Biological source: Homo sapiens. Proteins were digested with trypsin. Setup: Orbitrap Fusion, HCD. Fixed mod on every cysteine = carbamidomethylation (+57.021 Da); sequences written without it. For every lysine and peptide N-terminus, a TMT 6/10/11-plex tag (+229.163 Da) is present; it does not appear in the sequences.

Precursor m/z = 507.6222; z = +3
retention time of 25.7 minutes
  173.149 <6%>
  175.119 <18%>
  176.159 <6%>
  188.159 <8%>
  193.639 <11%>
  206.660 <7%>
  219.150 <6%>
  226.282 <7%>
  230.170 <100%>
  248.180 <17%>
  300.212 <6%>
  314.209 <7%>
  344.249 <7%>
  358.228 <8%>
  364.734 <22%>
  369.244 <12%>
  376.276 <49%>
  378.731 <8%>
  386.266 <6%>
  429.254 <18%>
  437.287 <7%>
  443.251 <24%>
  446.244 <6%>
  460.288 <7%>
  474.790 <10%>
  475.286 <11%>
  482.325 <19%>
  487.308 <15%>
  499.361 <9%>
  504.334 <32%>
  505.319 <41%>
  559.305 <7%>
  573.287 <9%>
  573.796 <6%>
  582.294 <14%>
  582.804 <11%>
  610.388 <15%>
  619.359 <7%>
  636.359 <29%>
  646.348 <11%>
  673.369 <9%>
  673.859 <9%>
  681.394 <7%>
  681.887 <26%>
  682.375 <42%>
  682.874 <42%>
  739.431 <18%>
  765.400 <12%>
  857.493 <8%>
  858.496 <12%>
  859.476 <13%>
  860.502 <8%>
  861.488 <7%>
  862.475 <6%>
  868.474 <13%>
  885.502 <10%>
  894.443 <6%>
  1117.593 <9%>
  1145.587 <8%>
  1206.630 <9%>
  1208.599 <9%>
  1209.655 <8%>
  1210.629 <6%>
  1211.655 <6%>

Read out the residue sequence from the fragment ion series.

The precursor sits at m/z 507.6222 with charge 3+, so the neutral mass is 1519.845 Da.

Beginning at water plus a proton (19.018), read the y ions from the C-terminus:
y1 376.276: +357.258 = K(+229.16)
y2 505.319: +129.043 = E
y3 636.359: +131.040 = M
y4 765.400: +129.041 = E
y5 894.443: +129.043 = E
Step from the last y ion to MH+: 626.41 = an unassigned stretch

b ladder from the N-terminus, baseline proton = 1.007:
b1 386.266: +385.259 = R with the terminal +229.16
b2 499.361: +113.095 = L/I
b 885.502: +386.141 = an unassigned stretch
b 1145.587: +260.085 = possibly E + M (order not shown)
Difference between MH+ less water and the last b ion: 357.25 = K(+229.16)

The complement of y 894.443 lies 128.06 from b 499.361: Q

With a calculated mass of 1519.843 Da, RIQEEMEK is the matched peptide. These steps cannot tell L from I.

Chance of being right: 0.99
Annotated peaks:
193.639 → b1++
230.170 → whole tag
314.209 → b3++
376.276 → y1
378.731 → b4++
386.266 → b1
443.251 → b5++
482.325 → b2-NH3
487.308 → y2-H2O
499.361 → b2
505.319 → y2
573.287 → b7++
610.388 → b3-NH3
636.359 → y3
739.431 → b4-NH3
765.400 → y4
868.474 → b5-NH3
885.502 → b5
894.443 → y5
1117.593 → y7-H2O
1145.587 → b7